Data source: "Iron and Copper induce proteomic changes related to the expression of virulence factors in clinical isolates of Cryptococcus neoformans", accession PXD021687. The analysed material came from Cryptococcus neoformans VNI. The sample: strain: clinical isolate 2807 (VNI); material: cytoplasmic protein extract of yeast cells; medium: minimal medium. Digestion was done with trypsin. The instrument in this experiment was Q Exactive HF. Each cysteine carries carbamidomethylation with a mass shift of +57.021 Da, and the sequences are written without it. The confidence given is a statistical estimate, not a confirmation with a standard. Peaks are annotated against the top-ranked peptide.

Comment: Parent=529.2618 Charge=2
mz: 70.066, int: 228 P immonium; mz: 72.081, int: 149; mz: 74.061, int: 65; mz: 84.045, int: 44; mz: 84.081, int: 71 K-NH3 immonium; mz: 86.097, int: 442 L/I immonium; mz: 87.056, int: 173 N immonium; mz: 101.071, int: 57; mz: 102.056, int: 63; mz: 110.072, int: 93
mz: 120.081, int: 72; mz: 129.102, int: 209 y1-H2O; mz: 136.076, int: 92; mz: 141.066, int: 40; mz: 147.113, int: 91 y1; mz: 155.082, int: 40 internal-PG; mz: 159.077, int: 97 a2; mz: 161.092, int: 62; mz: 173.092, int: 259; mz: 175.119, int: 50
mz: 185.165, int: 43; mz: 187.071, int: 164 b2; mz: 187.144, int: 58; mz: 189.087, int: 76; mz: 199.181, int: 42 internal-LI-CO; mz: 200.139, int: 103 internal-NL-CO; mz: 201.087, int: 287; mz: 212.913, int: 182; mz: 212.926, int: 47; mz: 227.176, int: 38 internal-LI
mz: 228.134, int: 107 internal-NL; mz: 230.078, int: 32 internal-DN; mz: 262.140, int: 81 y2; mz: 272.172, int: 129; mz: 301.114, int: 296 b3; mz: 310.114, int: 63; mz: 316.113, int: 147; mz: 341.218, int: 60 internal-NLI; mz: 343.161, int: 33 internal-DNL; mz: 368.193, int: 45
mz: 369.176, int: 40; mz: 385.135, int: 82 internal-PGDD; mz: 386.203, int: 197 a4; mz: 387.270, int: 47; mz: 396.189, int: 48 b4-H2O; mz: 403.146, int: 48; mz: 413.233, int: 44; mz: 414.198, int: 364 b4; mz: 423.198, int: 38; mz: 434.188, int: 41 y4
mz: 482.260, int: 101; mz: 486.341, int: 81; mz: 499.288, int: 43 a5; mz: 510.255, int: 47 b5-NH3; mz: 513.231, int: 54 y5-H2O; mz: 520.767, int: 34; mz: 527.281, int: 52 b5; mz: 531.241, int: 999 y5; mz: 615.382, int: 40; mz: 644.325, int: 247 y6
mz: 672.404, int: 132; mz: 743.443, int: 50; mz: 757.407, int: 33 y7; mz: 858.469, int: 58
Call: ADNLIPGDDK
Chance of being right: 99%
Error: +0.3 ppm
Explained intensity: 61%
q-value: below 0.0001
Protein: Inositol-3-phosphate synthase (INO1, J9VYL3)
Organism: Cryptococcus neoformans
Residues the ladder does not order: A1-D2, G7-D8